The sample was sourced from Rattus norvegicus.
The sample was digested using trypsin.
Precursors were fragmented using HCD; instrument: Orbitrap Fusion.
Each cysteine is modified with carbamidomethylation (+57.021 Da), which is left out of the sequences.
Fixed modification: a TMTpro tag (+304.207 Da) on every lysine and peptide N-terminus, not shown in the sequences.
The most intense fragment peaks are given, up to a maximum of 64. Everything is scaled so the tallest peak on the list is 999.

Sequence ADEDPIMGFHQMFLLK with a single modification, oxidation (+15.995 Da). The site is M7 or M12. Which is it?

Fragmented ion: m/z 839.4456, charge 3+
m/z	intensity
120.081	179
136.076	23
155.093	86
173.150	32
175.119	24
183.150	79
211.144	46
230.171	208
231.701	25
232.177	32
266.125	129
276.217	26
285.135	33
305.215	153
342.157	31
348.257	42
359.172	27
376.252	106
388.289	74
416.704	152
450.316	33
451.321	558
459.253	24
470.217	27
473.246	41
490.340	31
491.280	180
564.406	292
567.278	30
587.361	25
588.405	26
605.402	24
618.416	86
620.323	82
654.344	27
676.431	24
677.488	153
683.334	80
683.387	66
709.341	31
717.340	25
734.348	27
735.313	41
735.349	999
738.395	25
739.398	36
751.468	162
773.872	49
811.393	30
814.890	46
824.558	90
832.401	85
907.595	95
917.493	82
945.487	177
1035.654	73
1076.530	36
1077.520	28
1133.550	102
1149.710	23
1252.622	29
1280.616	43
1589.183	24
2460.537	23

M12 carries the modification: ADEDPIMGFHQM(ox)FLLK. M12 accounts for b7 at 1076.530, b8 at 1133.550 and b9 at 1280.616, which M7 cannot do.

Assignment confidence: confident, 99%
Assignments:
- b4, 735.349
- y1, 451.321
- y2, 564.406
- b2, 491.280
- immonium F, 120.081
- b6, 945.487
- y3, 677.488
- whole tag, 305.215
- HQ internal, 266.125
- b1, 376.252
- b8, 1133.550
- y5-CH4SO, 907.595
- y4, 824.558
- b5, 832.401
- a6, 917.493
- b3, 620.323
- PIMGFH internal, 683.334
- PI-CO internal, 183.150
- y6-CH4SO, 1035.654
- PI internal, 211.144
- b9, 1280.616
- a1, 348.257
- b7, 1076.530
- FH internal, 285.135
- b10++, 709.341
- GFH internal, 342.157
- a9, 1252.622
- GFHQ internal, 470.217
- b4-H2O, 717.340